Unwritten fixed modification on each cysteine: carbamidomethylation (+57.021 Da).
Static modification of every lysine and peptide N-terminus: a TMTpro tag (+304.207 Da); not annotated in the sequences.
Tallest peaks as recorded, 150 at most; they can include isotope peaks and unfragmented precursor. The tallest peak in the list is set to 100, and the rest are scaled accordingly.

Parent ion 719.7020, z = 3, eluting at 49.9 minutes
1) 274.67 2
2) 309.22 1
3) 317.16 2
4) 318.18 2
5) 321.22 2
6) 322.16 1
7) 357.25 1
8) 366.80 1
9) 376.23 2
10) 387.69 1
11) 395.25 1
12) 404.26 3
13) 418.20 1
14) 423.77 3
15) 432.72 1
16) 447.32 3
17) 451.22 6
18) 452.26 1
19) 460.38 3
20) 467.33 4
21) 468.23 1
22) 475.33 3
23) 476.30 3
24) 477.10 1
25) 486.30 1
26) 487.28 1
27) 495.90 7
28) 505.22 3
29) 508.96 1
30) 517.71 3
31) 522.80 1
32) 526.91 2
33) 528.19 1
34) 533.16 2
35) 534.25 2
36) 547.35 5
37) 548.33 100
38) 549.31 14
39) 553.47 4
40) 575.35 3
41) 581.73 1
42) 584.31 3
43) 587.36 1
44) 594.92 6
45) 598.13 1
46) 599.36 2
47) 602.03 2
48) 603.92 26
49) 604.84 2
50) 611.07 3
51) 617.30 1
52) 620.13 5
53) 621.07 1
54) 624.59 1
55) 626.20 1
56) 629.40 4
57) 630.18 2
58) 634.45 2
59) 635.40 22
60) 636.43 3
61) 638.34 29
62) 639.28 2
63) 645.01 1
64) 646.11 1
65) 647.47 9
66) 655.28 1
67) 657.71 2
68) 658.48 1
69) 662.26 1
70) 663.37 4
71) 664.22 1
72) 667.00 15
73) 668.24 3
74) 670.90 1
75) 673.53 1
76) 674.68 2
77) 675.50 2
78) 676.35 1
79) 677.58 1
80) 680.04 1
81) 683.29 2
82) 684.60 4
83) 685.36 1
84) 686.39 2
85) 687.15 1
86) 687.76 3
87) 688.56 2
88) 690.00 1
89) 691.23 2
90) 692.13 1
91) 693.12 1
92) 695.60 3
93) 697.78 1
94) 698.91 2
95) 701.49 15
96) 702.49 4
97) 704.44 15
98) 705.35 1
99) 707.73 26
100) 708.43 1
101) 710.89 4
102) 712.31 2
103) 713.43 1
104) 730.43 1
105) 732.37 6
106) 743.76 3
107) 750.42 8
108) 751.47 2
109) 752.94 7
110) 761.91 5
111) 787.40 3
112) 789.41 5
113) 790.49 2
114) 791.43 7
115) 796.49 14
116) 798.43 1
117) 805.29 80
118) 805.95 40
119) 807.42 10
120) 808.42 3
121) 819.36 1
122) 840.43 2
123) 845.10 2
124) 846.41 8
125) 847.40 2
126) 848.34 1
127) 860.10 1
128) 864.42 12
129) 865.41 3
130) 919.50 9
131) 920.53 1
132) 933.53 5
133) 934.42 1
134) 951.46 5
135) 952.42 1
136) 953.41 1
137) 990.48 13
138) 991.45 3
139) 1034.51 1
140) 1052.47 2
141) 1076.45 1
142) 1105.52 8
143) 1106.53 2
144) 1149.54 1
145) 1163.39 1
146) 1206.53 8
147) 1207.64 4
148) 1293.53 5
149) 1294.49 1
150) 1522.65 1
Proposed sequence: AASEQQADTSGGDSPK
P(correct): 99%
Modified residues: only the fixed ones; Chemical formula: C76[13C]14H147N21[15N]4O35; Monoisotopic mass: 2156.0843 Da; Cleavages seen: 14 of 15; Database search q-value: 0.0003; Protein match: Forkhead box protein K1 (FOXK1, P85037); Location: 286-301; Organism: Homo sapiens; Observed mass: 2156.084 Da; Order not fixed by the main ion series: A1-A2
Peak annotations: y_2^2+ 274.67, y_5^2+ 404.26, b_2 447.32, y_1 451.22, y_1 isotope 452.26, y_8^2+ 526.91, b_3 534.25, y_2 548.33, y_2 isotope 549.31, y_9^2+ 584.31, b_9^2+ 603.92, y_3 635.40, y_3 isotope 636.43, b_10-H2O^2+ 638.34, b_10^2+ 647.47, b_4 663.37, b_4 isotope 664.22, b_11-H2O^2+ 667.00, b_12^2+ 704.44, y_4-H2O 732.37, y_4 750.42, y_4 isotope 751.47, b_13^2+ 761.91, y_5-H2O 789.41, y_5-H2O isotope 790.49, b_5 791.43, b_14-H2O^2+ 796.49, b_14^2+ 805.29, y_5 807.42, y_5 isotope 808.42, y_6-H2O 846.41, y_6 864.42, y_6 isotope 865.41, b_6 919.50, b_6 isotope 920.53, y_7-H2O 933.53, y_7-H2O isotope 934.42, y_7 951.46, y_7 isotope 952.42, b_7 990.48, b_7 isotope 991.45, b_8 1105.52, b_8 isotope 1106.53, b_9 1206.53, b_9 isotope 1207.64, b_10 1293.53, b_10 isotope 1294.49

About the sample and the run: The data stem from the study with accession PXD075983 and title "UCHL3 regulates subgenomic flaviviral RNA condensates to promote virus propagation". The sample was obtained from Homo sapiens. Sample details: strain: HEK293; material: streptavidin pulldown of cell lysate; extract: biotinylated proteins (BASU proximity labelling, streptavidin enrichment); mixed conditions: ZIKV sfRNA-BoxB or control RNA motif, Zika virus or mock infection. Digestion was done with trypsin. Note that the data were acquired on Q Exactive HF with CID fragmentation. Low-resolution MS/MS; allow 0.5 m/z on fragment masses.